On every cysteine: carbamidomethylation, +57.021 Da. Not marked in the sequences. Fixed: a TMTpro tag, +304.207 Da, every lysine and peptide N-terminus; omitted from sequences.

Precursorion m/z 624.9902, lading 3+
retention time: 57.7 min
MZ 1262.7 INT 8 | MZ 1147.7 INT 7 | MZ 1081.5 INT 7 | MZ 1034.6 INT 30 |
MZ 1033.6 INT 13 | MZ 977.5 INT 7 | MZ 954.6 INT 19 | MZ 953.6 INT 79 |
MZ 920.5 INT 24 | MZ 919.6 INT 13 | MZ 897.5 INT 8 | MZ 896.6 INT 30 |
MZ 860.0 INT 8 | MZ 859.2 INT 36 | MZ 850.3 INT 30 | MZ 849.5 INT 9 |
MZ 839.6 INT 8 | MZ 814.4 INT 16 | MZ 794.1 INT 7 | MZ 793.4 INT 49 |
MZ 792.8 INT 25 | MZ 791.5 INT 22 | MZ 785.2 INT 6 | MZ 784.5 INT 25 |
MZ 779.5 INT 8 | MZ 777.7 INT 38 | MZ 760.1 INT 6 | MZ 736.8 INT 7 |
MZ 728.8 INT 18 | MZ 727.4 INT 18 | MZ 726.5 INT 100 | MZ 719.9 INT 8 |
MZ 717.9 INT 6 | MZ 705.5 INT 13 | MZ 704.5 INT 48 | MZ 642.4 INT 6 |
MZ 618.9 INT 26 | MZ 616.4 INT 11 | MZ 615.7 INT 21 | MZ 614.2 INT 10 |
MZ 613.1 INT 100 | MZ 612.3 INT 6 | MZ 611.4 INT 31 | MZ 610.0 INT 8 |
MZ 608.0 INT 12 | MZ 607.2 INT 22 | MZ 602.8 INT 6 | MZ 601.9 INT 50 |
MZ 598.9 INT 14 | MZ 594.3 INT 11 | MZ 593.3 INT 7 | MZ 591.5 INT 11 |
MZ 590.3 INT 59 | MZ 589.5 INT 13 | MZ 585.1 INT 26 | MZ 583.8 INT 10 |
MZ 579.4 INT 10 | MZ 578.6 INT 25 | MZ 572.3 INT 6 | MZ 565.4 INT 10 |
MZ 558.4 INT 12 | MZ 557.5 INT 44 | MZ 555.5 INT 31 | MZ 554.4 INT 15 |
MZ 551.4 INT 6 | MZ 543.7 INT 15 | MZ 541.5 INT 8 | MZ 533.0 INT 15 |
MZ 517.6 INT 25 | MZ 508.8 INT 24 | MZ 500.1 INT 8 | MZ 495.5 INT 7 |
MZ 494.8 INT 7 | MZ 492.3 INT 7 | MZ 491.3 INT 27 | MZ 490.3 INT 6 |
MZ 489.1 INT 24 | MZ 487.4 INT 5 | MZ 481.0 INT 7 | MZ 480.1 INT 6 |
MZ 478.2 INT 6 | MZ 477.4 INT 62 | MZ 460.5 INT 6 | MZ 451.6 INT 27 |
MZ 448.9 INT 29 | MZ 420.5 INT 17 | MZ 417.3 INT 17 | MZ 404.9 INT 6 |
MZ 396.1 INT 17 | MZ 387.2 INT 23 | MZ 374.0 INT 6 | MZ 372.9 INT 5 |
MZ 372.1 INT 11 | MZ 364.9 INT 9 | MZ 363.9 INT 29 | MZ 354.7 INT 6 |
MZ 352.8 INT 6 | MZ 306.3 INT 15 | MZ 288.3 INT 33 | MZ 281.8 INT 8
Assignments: y2 288.3; y5^2+ 306.3; y6^2+ 363.9; y3 417.3; y7^2+ 420.5; y8^2+ 448.9; y9^2+ 477.4; b1 491.3; b1 isotope 492.3; b7-H2O^2+ 508.8; y4 554.4; b8-H2O^2+ 565.4; b2 590.3; b2 isotope 591.5; y5-H2O 593.3; y5-NH3 594.3; y5 611.4; y5 isotope 612.3; y12^2+ 642.4; b3 704.5; b3 isotope 705.5; b11-H2O^2+ 719.9; y6 726.5; y6 isotope 727.4; b11^2+ 728.8; b12-H2O^2+ 784.5; b4 791.5; b12^2+ 793.4; y7 839.6; b13^2+ 850.3; y8 896.6; y8 isotope 897.5; b5 920.5; y9 953.6; y9 isotope 954.6; b6 977.5; b7 1034.6; b8 1147.7; b9 1262.7
Peptide call: WVNSQ[Deamidated]GGIDGHELR
Estimated confidence: 80%
Close rivals: WVN[Deamidated]SQGGIDGHELR, probability 15%
Source protein: Leucine-binding protein domain-containing protein (DEJ46_16815, A0A5P2AQN9)
Location: 68-81
Taxon: Streptomyces venezuelae
Neutral mass: 1871.949 Da

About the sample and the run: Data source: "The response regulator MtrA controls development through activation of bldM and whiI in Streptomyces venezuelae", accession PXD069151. Source organism: Streptomyces venezuelae. Recorded for this sample: strain: NRRL B-65442; material: mycelium from agar colonies; time: 5 days; mixed channels: wild type and mtrA deletion, each on MYM agar and R2YE agar; genome: NZ_CP018074.1. Enzymatic digestion was performed using trypsin. Instrument: Orbitrap Eclipse (fragmentation by CID). Fragment tolerance: 0.5 m/z.